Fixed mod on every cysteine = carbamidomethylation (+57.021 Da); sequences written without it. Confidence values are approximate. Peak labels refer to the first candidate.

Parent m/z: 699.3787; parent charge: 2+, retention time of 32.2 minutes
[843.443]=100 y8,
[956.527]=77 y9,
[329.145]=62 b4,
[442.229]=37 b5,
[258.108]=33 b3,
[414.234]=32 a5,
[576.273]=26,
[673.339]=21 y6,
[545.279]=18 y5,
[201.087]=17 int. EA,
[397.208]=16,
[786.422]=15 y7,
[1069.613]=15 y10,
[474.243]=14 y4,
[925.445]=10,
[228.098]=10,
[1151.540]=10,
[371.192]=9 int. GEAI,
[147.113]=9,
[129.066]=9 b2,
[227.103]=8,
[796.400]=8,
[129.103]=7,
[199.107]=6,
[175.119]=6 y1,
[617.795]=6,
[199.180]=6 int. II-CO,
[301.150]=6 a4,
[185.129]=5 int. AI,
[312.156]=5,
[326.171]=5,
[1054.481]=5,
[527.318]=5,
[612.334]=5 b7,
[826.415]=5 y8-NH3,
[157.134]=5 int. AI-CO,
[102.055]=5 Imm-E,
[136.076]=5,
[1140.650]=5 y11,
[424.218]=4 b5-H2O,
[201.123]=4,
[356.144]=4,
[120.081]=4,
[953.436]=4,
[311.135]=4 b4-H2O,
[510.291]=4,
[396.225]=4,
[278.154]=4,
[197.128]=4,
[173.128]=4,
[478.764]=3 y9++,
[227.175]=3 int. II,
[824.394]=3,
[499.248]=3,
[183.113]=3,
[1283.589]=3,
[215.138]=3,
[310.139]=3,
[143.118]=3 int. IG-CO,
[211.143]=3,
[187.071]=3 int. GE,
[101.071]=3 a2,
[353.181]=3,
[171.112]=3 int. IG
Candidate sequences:
  AGEAIIGLQAGQNR | 99%
Modifications: none
Calculated monoisotopic mass: 1396.7423 Da
Mass error: +0.4 ppm
Intensity explained: 73%
Bond coverage: 10 of 13
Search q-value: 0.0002
Organism: Psylliodes chrysocephalus
Probable second peptide in the scan: GSTPEEGALNYMK/2 at m/z 698.83, with y1 147.113, y2 278.154, y7 796.400, y8 925.445, y9 1054.481, y10 1151.540

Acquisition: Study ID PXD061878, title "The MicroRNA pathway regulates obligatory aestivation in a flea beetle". Taxonomy: Psylliodes chrysocephalus. The sample: material: whole body, adult females (pool of 4). Proteins were proteolysed with trypsin. For these measurements the instrument was Q Exactive and fragmentation was done by HCD.